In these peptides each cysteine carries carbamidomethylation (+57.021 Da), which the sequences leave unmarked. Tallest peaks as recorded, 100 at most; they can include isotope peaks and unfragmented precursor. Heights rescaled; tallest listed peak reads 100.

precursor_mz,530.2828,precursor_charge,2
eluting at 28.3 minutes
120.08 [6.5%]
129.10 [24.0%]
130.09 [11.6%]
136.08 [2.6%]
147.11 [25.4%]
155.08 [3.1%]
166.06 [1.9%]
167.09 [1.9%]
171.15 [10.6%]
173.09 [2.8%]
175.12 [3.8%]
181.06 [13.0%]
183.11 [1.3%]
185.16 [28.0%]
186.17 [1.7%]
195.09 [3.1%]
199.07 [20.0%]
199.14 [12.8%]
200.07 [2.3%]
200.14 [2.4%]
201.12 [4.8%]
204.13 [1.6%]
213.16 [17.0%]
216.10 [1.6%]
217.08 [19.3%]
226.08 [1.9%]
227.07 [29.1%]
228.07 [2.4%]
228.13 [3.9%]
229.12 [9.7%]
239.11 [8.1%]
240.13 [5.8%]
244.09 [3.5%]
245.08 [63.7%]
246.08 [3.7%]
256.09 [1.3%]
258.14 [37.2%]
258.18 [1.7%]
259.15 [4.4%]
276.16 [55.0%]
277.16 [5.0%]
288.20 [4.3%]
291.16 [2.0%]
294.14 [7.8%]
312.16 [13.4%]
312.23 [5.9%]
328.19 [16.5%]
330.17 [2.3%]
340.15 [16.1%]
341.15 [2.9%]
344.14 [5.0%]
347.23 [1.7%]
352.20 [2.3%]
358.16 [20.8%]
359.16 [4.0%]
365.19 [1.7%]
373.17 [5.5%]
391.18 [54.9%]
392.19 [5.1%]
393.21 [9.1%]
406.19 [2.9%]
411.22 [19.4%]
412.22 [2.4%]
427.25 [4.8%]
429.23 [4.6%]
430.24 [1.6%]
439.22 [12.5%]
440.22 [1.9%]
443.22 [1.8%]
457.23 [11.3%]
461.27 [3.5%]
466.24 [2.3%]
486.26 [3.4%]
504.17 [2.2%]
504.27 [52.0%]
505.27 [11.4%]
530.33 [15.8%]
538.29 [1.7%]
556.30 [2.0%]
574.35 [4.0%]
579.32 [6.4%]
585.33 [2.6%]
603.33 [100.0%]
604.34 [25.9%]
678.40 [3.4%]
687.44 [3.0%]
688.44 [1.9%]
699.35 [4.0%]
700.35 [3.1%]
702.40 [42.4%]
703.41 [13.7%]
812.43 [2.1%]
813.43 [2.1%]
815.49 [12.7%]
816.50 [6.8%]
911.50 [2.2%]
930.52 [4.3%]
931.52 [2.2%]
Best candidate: EDLVVIDEK
Conf.: 99%
Modifications: none | Theoretical neutral mass: 1058.5496 Da | Precursor mass error: +1.4 ppm | Order not fixed by the main ion series: none
What each peak is: 129.10 (y1-H2O) | 130.09 (y1-NH3) | 147.11 (y1) | 171.15 (internal VV-CO) | 185.16 (internal LV-CO) | 186.17 (internal LV-CO 13C) | 199.14 (internal VV) | 201.12 (internal DL-CO) | 213.16 (internal LV) | 217.08 (a2) | 227.07 (b2-H2O) | 228.07 (b2-H2O 13C) | 229.12 (internal DL) | 245.08 (b2) | 246.08 (b2 13C) | 258.14 (y2-H2O) | 259.15 (y2-H2O 13C) | 276.16 (y2) | 277.16 (y2 13C) | 312.23 (internal LVV) | 328.19 (internal DLV) | 330.17 (a3) | 340.15 (b3-H2O) | 341.15 (b3-H2O 13C) | 358.16 (b3) | 359.16 (b3 13C) | 373.17 (y3-H2O) | 391.18 (y3) | 392.19 (y3 13C) | 427.25 (internal DLVV) | 429.23 (a4) | 430.24 (a4 13C) | 439.22 (b4-H2O) | 440.22 (b4-H2O 13C) | 457.23 (b4) | 486.26 (y4-H2O) | 504.27 (y4) | 505.27 (y4 13C) | 538.29 (b5-H2O) | 556.30 (b5) | 585.33 (y5-H2O) | 603.33 (y5) | 604.34 (y5 13C) | 702.40 (y6) | 703.41 (y6 13C) | 815.49 (y7) | 816.50 (y7 13C) | 930.52 (y8) | 931.52 (y8 13C)

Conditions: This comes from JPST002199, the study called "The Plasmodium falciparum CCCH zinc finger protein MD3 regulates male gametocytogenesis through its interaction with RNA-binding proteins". Sample details: organism: Plasmodium falciparum. Protein digestion was performed with trypsin. Fragmentation was done with HCD.